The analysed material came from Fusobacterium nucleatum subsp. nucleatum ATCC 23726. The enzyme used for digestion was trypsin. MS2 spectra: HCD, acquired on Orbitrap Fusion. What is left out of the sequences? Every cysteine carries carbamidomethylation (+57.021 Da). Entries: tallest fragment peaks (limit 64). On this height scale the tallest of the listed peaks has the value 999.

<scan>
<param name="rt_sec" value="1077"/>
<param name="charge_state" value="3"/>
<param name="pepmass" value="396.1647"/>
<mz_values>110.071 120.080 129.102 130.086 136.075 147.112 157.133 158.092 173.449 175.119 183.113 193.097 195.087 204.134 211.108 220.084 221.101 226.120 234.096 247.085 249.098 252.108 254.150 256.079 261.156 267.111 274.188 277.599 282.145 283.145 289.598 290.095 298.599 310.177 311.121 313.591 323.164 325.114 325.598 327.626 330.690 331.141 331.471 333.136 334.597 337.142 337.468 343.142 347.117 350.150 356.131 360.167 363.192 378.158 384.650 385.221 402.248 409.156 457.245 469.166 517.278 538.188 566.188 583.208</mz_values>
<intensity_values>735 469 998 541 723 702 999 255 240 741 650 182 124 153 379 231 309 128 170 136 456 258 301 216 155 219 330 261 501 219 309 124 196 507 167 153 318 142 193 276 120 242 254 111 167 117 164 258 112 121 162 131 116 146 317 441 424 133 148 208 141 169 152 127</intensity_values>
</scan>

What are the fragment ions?
ion	m/z
y(1)-H2O	129.102
imm. H	110.071
imm. Y	136.075
y(1)	147.112
y(1)-NH3	130.086
y(2)	310.177
imm. F	120.080
b(3)	252.108
b(5)	469.166
b(3)-H2O	234.096
b(6)-NH3	566.188
y(3)	457.245
int NM[Oxidation]F	409.156
b(6)	583.208

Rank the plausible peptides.
GGHCGNM[Oxidation]FYK [0.99]

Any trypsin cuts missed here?
Missed sites: 0.

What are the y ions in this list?
y1, y2 and y3.

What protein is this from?
Serine/threonine protein kinase (HMPREF0397_2114, D5RFX9), residues 399 to 408.